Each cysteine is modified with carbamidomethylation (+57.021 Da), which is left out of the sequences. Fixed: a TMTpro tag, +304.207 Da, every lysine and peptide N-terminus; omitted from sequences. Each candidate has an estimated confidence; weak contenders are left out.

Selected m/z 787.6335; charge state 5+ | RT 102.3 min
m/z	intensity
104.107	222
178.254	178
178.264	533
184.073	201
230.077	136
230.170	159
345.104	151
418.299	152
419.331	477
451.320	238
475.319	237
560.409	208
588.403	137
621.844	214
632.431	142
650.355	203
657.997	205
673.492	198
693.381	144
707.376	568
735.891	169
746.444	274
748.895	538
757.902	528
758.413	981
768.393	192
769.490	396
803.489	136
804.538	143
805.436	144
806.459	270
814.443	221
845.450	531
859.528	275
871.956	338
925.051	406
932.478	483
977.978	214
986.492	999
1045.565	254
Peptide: IITHPNFNGNTLDNDIM(ox)LIKLSSPATLNSR (confidence 60%)
Observed mass: 3933.131 Da
Assignments: 758.413 is y7 | 845.450 is y8 | 932.478 is y9 | 1045.565 is y10 | 418.299 is b1 | 632.431 is b3 | 769.490 is b4 | 748.895 is b11-NH3(2+) | 805.436 is b12-NH3(2+) | 345.104 is DND internal

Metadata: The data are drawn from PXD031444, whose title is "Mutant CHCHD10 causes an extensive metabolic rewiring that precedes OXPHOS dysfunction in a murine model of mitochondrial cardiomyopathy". The sample derives from Mus musculus. Recorded for this sample: material: heart. Digestion enzyme: trypsin. Spectra were recorded on Orbitrap Fusion Lumos using HCD fragmentation.